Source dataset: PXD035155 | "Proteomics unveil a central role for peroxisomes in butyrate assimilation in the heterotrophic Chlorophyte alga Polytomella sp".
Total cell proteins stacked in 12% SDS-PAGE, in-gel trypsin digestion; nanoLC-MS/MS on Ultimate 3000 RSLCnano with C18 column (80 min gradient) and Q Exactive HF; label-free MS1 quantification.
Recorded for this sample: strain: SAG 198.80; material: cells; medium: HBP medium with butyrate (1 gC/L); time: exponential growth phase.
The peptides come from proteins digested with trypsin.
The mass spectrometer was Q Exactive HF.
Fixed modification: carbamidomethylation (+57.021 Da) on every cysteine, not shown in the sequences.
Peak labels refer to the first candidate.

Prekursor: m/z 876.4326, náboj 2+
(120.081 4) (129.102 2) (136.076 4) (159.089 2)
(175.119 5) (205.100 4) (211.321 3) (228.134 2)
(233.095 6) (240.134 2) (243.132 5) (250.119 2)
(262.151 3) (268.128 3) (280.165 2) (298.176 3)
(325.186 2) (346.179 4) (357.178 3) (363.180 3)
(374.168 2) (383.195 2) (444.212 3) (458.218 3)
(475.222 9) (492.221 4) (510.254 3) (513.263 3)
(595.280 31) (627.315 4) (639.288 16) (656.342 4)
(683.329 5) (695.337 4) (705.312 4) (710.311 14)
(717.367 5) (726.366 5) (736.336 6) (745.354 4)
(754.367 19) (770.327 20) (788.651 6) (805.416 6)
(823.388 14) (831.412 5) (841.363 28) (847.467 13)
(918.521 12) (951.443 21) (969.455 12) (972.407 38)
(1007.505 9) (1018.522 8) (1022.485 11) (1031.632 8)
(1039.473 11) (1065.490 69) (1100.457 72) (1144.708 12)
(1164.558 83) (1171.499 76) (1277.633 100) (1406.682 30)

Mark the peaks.
175.119 y1 +R; 262.151 y2 +S; 595.280 y5 +GFE; 710.311 y6 +D; 823.388 y7 +L; 951.443 y8 +Q; 1065.490 y9 +N; 1164.558 y10 +V; 1277.633 y11 +I; 1406.682 y12 +E; 233.095 b2 +TM; 346.179 b3 +L; 475.222 b4 +E; 374.168 y3-NH3; 695.337 y12-NH3^2; 205.100 a2; 243.132 int. LE; 357.178 int. QLD; 120.081 immonium F

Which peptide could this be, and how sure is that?
1) TMLEIVNQLDGFESR (prob. 0.99)

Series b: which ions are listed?
b2, b3 and b4.

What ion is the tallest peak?
m/z: 1277.633 | Ion: y11 | Description: the last 11 residues (IVNQLDGFESR), charge 1+